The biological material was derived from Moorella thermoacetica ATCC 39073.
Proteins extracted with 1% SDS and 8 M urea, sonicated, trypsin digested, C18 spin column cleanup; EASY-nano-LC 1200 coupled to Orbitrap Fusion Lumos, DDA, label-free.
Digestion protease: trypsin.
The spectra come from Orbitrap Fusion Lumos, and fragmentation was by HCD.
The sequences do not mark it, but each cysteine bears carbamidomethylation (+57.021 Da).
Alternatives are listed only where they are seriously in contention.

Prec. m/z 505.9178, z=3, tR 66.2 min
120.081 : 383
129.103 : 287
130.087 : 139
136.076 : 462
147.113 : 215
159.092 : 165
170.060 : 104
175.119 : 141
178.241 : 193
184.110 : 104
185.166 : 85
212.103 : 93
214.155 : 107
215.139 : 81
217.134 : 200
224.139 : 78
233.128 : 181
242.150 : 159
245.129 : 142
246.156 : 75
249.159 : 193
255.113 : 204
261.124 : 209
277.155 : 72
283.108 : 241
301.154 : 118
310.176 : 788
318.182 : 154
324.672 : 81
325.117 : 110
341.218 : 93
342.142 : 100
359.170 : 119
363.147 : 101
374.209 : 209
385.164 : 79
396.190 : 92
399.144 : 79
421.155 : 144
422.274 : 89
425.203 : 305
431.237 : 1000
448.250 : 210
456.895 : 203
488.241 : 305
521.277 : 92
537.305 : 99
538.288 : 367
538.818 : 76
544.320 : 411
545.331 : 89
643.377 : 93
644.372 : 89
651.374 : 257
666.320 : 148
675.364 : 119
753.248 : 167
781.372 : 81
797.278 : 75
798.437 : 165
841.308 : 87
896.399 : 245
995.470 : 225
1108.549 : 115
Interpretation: FPYLVDDEDFKK
Probability correct: 0.99
Other candidates: none
PTMs: none
Elemental formula: C72H102N14O22
Precursor mass error: +1.5 ppm
Intensity explained: 28%
Measured neutral mass: 1514.732 Da
Order not fixed by the main ion series: D7-E8, F10-K11
Interpreted peaks:
imm(F): 120.081
y1-H2O: 129.103
y1-NH3: 130.087
imm(Y): 136.076
y1: 147.113
a2: 217.134
b2: 245.129
y5-H2O++: 324.672
int. PYL: 374.209
y3: 422.274
y11+++: 456.895
b4: 521.277
y4: 537.305
y6: 781.372
y7: 896.399
y8: 995.470
y9: 1108.549
Apparently also in the isolation window: NPFILDYK [z=2] - b2 212.103, y2 310.176, b3 359.170, y3 425.203, y4 538.288, y5 651.374, y6 798.437